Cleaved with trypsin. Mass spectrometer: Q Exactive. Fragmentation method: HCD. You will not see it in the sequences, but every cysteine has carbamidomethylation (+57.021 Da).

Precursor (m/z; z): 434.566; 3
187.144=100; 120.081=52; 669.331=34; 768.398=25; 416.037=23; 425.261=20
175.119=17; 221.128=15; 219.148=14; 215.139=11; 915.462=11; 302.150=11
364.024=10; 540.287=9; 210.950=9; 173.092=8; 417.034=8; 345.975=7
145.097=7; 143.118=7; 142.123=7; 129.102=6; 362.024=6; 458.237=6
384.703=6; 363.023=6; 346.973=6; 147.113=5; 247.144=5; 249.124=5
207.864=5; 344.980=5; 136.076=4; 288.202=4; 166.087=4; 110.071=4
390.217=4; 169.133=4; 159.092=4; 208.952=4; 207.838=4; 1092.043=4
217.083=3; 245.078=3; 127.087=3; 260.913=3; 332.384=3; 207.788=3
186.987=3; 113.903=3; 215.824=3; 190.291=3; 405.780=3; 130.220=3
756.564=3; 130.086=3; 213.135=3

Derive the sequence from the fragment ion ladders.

Precursor (3+) at m/z 434.566: neutral mass 1300.676 Da.

y ladder, starting at 19.018 for water plus a proton, read from the C-terminus:
y1 175.119: +156.101 = R
y2 288.202: +113.083 = L/I
y3 425.261: +137.059 = H
y4 540.287: +115.026 = D
y5 669.331: +129.044 = E
y6 768.398: +99.067 = V
y7 915.462: +147.064 = F
Subtract the last y ion from the whole peptide (MH+): 386.22 = residues not identified by this step

So far the sequence reads [gap 386.22]FVEDHLR, with masses in place of the unread parts. L = Leu or Ile.

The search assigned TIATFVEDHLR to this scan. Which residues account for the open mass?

386.22 = TIAT (calculated 386.217)
Its calculated mass is 1300.678 Da, and the precursor gives 1300.676.

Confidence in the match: very strong, 99%
Peak identities:
- a2, 187.144
- immonium F, 120.081
- y5, 669.331
- y6, 768.398
- y3, 425.261
- y1, 175.119
- internal TF-CO, 221.128
- internal FV-CO, 219.148
- b2, 215.139
- y7, 915.462
- y4, 540.287
- internal AT, 173.092
- internal AT-CO, 145.097
- y7++, 458.237
- y6++, 384.703
- internal FV, 247.144
- internal TF, 249.124
- y2, 288.202
- immonium H, 110.071
- internal ED-CO, 217.083
- internal ED, 245.078
- y3++, 213.135